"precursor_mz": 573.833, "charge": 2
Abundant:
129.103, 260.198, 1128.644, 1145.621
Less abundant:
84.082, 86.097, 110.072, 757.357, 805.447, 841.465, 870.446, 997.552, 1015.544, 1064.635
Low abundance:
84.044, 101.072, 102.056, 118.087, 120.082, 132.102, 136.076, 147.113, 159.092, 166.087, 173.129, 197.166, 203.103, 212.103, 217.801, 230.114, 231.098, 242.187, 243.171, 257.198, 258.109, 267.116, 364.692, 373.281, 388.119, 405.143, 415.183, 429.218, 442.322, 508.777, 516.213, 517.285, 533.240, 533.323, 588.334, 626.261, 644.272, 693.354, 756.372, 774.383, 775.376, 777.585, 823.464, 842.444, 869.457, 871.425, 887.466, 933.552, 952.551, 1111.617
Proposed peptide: QEM[Oxidation]KQIIKI
ID confidence: confident
Also possible: n/a
Formula: C50H91N13O15S
Share of listed intensity explained: 37%
Backbone bonds with an ion: 6 of 8
From protein: RuvB-like 1 (RUVBL1, Q9Y265)
Location: 369-377
Species: Homo sapiens
Order taken from the database: Q1-E2, Q5-I6
Marked peaks: {"immonium E-H2O": 84.044, "immonium K-NH3": 84.082, "immonium L/I": 86.097, "a(1)": 101.072, "immonium E": 102.056, "y(1)": 132.102, "a(2)": 230.114, "y(2)-H2O": 242.187, "y(2)-NH3": 243.171, "b(2)": 258.109, "y(2)": 260.198, "y(3)": 373.281, "b(3)-NH3": 388.119, "b(3)": 405.143, "b(4)-NH3": 516.213, "int(M[Oxidation]KQI)": 517.285, "b(4)": 533.240, "b(5)-NH3": 644.272, "b(6)-H2O": 756.372, "b(6)-NH3": 757.357, "b(6)": 774.383, "b(7)-CH4SO": 823.464, "b(7)-H2O": 869.457, "b(7)-NH3": 870.446, "b(7)": 887.466, "b(8)-H2O": 997.552}

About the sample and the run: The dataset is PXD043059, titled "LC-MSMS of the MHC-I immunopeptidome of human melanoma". The sample was sourced from Homo sapiens. Experimental condition: extract: MHC class I immunoprecipitated peptides. Undigested sample; no protease applied. Spectra from orbitrap.